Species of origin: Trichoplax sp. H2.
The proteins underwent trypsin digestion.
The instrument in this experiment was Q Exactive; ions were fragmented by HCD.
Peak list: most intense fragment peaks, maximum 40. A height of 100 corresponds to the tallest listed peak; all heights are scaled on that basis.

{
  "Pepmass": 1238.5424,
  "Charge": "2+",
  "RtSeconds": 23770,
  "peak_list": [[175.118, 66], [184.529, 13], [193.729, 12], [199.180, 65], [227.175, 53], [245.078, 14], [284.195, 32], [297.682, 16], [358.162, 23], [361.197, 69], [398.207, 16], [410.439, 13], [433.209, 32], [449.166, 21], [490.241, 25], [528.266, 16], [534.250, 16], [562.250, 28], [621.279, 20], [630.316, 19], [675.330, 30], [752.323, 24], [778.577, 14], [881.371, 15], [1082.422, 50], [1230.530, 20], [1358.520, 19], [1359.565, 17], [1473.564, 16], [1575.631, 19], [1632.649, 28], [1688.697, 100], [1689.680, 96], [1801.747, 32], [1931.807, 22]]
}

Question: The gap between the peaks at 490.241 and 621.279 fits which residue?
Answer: Gap 131.038: methionine (M), residue mass 131.040.

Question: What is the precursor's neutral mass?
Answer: 2475.070 Da, which is the difference m/z − 1.00728 multiplied by 2.

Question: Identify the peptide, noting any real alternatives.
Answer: {"IIGFDELGGTDEFSNEMMEWR": 0.99}

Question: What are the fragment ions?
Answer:
ion	m/z
y14+	1688.70
y2+	361.20
y1+	175.12
a2+	199.18
b2+	227.18
y8+	1082.42
int. IGFD	433.21
b3+	284.20
y15+	1801.75
b6+	675.33
y3+	490.24
y5+	752.32
int. DEL	358.16
int. GFDE	449.17
y4+	621.28
y11+	1473.56
y6+	881.37
int. DE	245.08

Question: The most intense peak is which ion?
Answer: You are looking at y14+ at m/z 1688.697, which corresponds to the last 14 residues (GGTDEFSNEMMEWR), charge 1+.

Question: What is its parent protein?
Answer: Thioredoxin domain-containing protein 9 (TRIADDRAFT_56672, B3RW97, Trichoplax adhaerens), residues 153 to 173.